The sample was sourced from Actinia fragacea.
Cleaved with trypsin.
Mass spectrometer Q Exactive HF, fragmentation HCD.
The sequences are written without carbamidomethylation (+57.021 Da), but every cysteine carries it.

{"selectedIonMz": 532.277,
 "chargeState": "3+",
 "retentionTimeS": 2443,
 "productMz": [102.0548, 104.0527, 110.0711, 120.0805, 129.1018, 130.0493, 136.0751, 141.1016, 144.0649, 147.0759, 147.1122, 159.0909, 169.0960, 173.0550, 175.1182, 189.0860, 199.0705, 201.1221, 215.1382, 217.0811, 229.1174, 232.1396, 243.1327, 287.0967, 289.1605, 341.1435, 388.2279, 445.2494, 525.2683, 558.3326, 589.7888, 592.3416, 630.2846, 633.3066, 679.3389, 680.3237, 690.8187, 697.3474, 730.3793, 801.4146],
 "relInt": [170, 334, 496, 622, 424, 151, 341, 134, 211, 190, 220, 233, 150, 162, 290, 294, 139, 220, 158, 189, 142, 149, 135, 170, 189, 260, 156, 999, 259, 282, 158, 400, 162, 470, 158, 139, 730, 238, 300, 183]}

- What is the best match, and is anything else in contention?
  - IGPNTDVPAGDIGVGGR (prob. 0.99)

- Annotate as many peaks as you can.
  y1 = 175.1182; y2 = 232.1396; y3 = 289.1605; y4 = 388.2279; y5 = 445.2494; y6 = 558.3326; y8 = 730.3793; y9 = 801.4146; b7 = 697.3474; b7-H2O = 679.3389; b7-NH3 = 680.3237; PAGD internal = 341.1435

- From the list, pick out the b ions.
  b7.

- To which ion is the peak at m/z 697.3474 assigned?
  The annotation at m/z 697.3474 is b7, which stands for the first 7 residues (IGPNTDV), charge 1+.

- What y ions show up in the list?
  y1, y2, y3, y4, y5, y6, y8 and y9.